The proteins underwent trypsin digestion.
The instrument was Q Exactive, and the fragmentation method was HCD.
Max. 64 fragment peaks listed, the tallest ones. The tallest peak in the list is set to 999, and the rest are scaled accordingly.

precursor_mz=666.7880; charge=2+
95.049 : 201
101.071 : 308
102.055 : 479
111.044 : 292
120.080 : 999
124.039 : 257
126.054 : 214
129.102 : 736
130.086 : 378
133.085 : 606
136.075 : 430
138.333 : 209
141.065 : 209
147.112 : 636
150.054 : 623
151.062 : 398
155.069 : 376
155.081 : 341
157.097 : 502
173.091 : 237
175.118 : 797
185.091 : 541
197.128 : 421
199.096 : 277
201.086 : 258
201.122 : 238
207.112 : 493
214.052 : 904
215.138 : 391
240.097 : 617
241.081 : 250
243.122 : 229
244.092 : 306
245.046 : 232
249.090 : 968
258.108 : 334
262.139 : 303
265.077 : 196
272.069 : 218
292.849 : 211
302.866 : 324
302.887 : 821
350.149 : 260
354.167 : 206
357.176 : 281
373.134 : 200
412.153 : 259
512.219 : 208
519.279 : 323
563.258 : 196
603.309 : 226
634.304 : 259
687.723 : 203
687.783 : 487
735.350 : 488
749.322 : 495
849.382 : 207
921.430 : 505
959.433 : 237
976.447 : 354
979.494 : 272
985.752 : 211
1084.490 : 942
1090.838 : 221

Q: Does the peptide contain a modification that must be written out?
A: Yes. Reportable: oxidation on M2.

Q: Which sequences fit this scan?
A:
- TM(ox)YWTDSGLDK (almost certain, 99%)

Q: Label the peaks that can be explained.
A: 249.090 b2; 1084.490 y9; 129.102 y1-H2O; 147.112 y1; 185.091 b2-CH4SO; 921.430 y8; 735.350 y7; 136.075 Y immonium; 130.086 y1-NH3; 519.279 y5; 262.139 y2; 634.304 y6; 412.153 b3

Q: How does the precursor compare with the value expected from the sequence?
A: The mass error is -6.7 ppm, as the calculated m/z is 666.7925.

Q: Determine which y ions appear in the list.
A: y1, y2, y5, y6, y7, y8 and y9.

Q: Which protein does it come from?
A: Nidogen-2 (Nid2, O88322), residues 1227 to 1237 (not unique: other genes encoding it, 1).

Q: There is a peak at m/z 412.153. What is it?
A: m/z 412.153 is assigned as b3, that is, the first 3 residues (TMY), charge 1+.